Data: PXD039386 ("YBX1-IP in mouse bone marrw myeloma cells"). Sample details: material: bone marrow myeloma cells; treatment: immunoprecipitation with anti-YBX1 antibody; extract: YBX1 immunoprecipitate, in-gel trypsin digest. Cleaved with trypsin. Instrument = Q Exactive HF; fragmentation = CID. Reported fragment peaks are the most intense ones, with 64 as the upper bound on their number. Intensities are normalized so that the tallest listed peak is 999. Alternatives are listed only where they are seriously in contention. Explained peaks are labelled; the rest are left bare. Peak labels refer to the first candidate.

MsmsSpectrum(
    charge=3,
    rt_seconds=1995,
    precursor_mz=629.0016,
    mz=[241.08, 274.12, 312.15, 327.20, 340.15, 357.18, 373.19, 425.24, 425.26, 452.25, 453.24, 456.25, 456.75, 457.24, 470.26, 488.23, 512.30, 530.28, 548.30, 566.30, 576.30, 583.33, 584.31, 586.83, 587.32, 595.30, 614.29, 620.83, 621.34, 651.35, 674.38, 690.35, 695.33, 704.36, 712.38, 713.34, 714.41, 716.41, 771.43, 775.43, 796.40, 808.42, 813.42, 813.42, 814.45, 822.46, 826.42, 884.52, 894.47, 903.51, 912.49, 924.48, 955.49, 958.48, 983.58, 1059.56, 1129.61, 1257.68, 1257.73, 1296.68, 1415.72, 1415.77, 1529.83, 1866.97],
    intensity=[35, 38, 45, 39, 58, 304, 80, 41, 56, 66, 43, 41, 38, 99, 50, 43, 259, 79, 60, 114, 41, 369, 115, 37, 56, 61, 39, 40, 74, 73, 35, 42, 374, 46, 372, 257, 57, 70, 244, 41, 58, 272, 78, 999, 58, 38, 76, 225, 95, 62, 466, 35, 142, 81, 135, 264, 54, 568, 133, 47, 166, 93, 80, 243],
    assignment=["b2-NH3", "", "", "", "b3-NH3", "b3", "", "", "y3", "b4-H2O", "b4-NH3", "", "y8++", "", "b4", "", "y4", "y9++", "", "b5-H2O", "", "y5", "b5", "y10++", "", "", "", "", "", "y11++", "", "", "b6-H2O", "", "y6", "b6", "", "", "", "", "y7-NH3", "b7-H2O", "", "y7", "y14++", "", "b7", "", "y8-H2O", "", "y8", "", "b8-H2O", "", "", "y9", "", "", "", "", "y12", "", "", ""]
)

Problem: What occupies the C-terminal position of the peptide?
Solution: Arginine, written R.

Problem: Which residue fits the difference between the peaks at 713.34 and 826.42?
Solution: Between the peaks lies a gap of 113.08, matching leucine or isoleucine (L/I), for which the residue mass is 113.08.

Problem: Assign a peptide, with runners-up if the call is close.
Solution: QEVINELFVTEASHLR
Confidence: high

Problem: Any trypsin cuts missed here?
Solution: Count: 0.

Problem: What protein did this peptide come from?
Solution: Rho guanine nucleotide exchange factor 11 (Arhgef11, Q68FM7), residues 766 to 781.